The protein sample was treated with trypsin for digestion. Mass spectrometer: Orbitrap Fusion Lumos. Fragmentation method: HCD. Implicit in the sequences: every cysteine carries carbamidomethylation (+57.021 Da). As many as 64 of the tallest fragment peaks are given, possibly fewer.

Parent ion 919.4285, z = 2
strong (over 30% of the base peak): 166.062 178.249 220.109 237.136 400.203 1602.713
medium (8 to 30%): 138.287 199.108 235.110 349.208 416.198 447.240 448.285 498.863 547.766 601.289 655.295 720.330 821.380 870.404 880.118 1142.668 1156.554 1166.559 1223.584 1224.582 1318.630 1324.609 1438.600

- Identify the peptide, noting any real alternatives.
  VHYNTGPFTTGTDNWK (confidence 99%)

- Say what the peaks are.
  - 237.14: b2
- 400.20: b3
- 821.38: y7
- 1166.56: y10
- 1224.58: y11 isotope
- 1324.61: y12
- 447.24: y3
- 1223.58: y11
- 720.33: y6
- 655.30: b6-17